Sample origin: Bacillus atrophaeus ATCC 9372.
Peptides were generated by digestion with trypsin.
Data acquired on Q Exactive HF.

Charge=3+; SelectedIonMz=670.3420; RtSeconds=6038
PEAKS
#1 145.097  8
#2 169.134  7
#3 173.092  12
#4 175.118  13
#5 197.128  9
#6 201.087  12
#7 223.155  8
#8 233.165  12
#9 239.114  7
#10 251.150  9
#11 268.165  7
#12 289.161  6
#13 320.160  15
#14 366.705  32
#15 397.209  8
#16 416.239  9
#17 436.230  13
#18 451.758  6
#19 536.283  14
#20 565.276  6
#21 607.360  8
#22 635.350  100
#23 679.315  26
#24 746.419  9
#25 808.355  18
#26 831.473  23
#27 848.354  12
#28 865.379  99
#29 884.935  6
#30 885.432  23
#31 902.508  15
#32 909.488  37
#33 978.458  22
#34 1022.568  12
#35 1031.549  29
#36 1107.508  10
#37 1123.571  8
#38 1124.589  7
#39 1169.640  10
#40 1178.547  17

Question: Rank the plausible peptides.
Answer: HILGDVPVAELGENEFNR, 0.99

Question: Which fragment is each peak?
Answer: 169.134 int. VP-28 | 173.092 int. AE-28 | 175.118 y(1) | 197.128 int. VP | 201.087 int. AE | 223.155 a(2) | 251.150 b(2) | 268.165 int. PVA | 289.161 y(2) | 366.705 b(7)^2 | 397.209 int. PVAE | 416.239 b(8)^2 | 436.230 y(3) | 451.758 b(9)^2 | 536.283 b(5) | 565.276 y(4) | 635.350 b(6) | 679.315 y(5) | 808.355 y(6) | 831.473 b(8) | 848.354 y(7)-17 | 865.379 y(7) | 902.508 b(9) | 978.458 y(8) | 1031.549 b(10) | 1107.508 y(9) | 1178.547 y(10)

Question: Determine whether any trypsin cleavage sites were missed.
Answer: There are none.

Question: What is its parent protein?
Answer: AppA (BATR1942_03325, A0ABM5LVI0), residues 184 to 201.

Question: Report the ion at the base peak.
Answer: mz=635.350; ion=b(6); description=the first 6 residues (HILGDV), charge 1+